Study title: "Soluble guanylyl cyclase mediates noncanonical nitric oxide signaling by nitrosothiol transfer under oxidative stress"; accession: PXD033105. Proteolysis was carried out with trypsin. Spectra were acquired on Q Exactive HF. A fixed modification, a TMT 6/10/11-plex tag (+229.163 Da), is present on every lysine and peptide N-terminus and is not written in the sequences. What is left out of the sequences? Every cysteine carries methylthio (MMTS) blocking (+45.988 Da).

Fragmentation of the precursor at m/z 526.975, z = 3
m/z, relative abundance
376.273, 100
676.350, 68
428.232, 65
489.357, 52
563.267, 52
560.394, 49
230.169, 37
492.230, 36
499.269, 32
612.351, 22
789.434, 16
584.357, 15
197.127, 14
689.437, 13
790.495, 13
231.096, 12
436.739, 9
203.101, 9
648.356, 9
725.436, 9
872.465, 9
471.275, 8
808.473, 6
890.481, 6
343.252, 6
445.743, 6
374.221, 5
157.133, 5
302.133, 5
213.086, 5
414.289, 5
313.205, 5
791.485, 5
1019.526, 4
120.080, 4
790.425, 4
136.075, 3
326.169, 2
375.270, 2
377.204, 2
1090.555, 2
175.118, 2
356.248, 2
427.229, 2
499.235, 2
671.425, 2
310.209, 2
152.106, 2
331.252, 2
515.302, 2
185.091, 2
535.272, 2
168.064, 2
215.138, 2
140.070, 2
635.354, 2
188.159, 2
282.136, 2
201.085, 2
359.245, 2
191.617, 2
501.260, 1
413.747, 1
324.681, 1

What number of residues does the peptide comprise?
10 amino acid residues.

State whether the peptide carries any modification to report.
Yep: oxidation on M1.

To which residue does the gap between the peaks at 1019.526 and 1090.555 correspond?
The spacing comes out at 71.029. That corresponds to alanine (A), residue mass 71.037.

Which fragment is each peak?
y1 +K at 376.273; y2 +I at 489.357; y3 +A at 560.394; y4 +E at 689.437; b1 +M(ox) at 377.204; b2 +D at 492.230; b3 +A at 563.267; b4 +I at 676.350; b5 +L at 789.434; b6 +T at 890.481; b7 +E at 1019.526; b8 +A at 1090.555; y1-NH3 at 359.245; y4-H2O at 671.425; b2-CH4SO at 428.232; b3-CH4SO at 499.269; b4-CH4SO at 612.351; b5-CH4SO at 725.436; b6-H2O at 872.465; a3 at 535.272; a4 at 648.356; internal LT-H2O at 197.127; internal EA at 201.085; internal TE-CO at 203.101; internal TE-H2O at 213.086; internal LT at 215.138; internal TE at 231.096; internal TEA at 302.133; cleaved tag at 230.169

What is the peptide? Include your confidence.
- M(ox)DAILTEAIK, confident, 99%

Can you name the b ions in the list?
b1, b2, b3, b4, b5, b6, b7 and b8.

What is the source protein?
Heterochromatin protein 1-binding protein 3 (Hp1bp3, Q3TEA8, Mus musculus), residues 163 to 172 (shared; other genes: 1).

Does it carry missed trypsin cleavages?
No.

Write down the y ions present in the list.
y1, y2, y3 and y4.